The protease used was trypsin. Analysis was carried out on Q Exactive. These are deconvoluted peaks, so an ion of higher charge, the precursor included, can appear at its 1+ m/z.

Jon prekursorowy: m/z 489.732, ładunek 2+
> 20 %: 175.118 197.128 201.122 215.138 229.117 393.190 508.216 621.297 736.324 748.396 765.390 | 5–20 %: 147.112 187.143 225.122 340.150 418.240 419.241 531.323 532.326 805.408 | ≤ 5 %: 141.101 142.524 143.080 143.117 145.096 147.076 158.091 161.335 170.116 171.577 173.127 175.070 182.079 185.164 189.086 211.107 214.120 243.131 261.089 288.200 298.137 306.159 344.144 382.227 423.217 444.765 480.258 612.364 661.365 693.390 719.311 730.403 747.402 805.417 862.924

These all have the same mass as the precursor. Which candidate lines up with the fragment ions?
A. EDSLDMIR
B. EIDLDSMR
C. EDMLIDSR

Best fit: B
Matched b and y ions stand at 3 for A, 7 for B and 1 for C.

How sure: almost certain
Annotated peaks: 736.324: y6, 508.216: y4, 201.122: internal ID-CO, 621.297: y5, 215.138: a2, 393.190: y3, 175.118: y1, 229.117: internal ID, 225.122: b2-H2O, 340.150: b3-H2O, 243.131: b2, 158.091: y1-NH3, 344.144: internal DLD, 306.159: y2